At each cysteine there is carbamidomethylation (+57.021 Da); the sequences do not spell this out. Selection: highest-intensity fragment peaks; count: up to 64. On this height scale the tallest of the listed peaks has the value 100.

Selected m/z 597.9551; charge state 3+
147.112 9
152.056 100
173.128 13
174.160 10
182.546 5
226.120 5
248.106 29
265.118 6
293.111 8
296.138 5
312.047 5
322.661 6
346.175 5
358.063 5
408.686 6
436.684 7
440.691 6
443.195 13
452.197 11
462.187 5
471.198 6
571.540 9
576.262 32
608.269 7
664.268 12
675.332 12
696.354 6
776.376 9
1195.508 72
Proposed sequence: (+27.99)-LHDLHGDSITVGADGEK [0.35]
Observed mass: 1790.843 Da
Interpreted peaks:
ion	m/z
y1	147.112
b5^2	322.661
b7^2	408.686
b8-H2O^2	443.195
b8^2	452.197
y6	576.262
y7	675.332
y8	776.376

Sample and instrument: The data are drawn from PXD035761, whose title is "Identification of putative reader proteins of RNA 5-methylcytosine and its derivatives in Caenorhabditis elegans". Organism: Caenorhabditis elegans. The sample: material: whole worm lysate, RNA bait pulldown; time: gravid adult; medium: NGM plates with E. coli HB101. Protease for the digest: trypsin. Acquisition was done on Q Exactive. Fragments with a clear isotope pattern were recalculated as singly charged ions.